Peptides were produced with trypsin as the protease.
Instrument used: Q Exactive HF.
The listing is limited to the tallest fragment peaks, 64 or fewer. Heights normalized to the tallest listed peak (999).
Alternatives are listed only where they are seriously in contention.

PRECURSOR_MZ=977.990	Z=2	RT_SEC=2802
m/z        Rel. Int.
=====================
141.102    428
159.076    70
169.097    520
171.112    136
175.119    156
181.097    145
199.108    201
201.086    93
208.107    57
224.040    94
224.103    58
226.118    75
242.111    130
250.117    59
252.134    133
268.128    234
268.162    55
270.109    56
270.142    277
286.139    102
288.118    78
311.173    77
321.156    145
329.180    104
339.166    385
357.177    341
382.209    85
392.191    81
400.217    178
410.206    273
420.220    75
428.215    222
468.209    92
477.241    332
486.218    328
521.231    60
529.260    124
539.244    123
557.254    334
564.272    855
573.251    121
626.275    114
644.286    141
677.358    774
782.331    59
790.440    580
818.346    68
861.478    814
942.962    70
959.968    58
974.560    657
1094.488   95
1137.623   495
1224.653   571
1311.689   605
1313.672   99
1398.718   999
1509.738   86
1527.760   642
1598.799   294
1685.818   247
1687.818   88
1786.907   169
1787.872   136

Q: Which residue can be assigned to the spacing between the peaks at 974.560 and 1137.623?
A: Gap: 163.063 | Match: tyrosine (Y) | Residue mass: 163.063

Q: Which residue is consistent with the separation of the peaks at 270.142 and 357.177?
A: Delta = 87.035; match: serine (S) (residue mass 87.032).

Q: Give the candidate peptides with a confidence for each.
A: APTSAESSSYLALLSGGSTR
Reliability: high, 99%
Other contenders: -

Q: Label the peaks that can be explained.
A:
1398.718	y14
564.272	y6
861.478	y9
677.358	y7
974.560	y10
1527.760	y15
1311.689	y13
790.440	y8
1224.653	y12
169.097	b2
1137.623	y11
141.102	a2
339.166	b4-H2O
357.177	b4
557.254	b6
477.241	y5
486.218	internal PTSAE
1598.799	y16
270.142	b3
410.206	b5-H2O
1685.818	y17
268.128	internal PTS-H2O
428.215	b5
199.108	internal PT
400.217	a5
175.119	y1
181.097	internal PT-H2O
644.286	b7
171.112	internal PT-CO
252.134	b3-H2O
529.260	a6
539.244	b6-H2O
573.251	internal PTSAES
626.275	b7-H2O
329.180	a4
286.139	internal PTS
1094.488	b11
201.086	internal AE
1509.738	y15-H2O
288.118	internal SAE
420.220	y4
159.076	internal SA
818.346	b9
270.109	internal SAE-H2O

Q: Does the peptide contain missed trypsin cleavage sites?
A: No, none.